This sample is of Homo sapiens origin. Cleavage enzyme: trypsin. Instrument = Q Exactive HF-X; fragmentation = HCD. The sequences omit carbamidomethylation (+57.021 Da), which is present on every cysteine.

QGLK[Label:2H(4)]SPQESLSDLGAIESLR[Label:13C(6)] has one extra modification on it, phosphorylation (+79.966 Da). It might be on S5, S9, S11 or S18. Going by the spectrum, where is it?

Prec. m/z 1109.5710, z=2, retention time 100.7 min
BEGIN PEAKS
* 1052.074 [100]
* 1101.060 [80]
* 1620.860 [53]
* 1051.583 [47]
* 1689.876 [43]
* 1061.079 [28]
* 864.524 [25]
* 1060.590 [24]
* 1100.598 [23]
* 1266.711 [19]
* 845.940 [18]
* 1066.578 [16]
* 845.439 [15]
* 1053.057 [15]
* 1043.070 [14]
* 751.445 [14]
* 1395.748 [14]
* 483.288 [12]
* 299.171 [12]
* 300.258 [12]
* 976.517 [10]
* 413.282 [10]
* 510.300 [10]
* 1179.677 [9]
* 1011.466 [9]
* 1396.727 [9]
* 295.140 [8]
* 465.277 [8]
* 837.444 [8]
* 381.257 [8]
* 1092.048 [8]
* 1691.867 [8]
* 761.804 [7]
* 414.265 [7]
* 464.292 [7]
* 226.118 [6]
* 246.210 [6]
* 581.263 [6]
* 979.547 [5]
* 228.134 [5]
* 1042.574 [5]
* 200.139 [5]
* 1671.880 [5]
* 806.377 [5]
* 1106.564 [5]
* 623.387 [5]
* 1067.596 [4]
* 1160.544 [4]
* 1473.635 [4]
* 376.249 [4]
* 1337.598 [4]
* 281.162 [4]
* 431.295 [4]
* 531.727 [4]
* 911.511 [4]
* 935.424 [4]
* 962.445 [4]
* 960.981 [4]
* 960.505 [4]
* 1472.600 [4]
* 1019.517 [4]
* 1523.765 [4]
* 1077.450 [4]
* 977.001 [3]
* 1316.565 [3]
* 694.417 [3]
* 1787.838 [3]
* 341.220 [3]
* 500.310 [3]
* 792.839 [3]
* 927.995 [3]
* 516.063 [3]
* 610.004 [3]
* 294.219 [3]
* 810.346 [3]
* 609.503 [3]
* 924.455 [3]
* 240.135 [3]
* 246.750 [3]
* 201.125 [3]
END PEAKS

The modification must be on S5, not on S9, to fit y_12 at 1266.711, y_13 at 1395.748 and y_15 at 1620.860. On the basis of y_10 at 1066.578, y_12 at 1266.711 and y_15 at 1620.860, the site that fits is S5, not S11. The site that agrees with y_8 at 864.524, y_12 at 1266.711 and y_15 at 1620.860 is S5 and not S18. The site of modification is S5; the peptide is QGLK[Label:2H(4)]S[Phospho]PQESLSDLGAIESLR[Label:13C(6)].

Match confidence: 99%
Interpreted peaks: 1101.060: parent-NH3++, 1620.860: y_15, 1689.876: y_16-H3PO4, 864.524: y_8, 1060.590: parent-H3PO4++, 1266.711: y_12, 845.940: y_16-H3PO4++ M+1, 1066.578: y_10, 845.439: y_16-H3PO4++, 751.445: y_7, 1395.748: y_13, 299.171: b_3, 413.282: b_4-H2O, 510.300: y_4, 1179.677: y_11, 381.257: y_3, 414.265: b_4-NH3, 226.118: internal PQ, 246.210: internal LK[Label:2H(4)], 581.263: b_5-NH3, 979.547: y_9, 806.377: b_7-NH3, 623.387: y_5, 1337.598: b_12-NH3, 281.162: b_3-H2O, 431.295: b_4, 911.511: y_17-H3PO4++, 935.424: b_8-NH3, 960.505: y_17++, 1019.517: b_19++, 694.417: y_6, 1787.838: y_16, 500.310: b_5-H3PO4, 294.219: y_2, 201.125: internal SL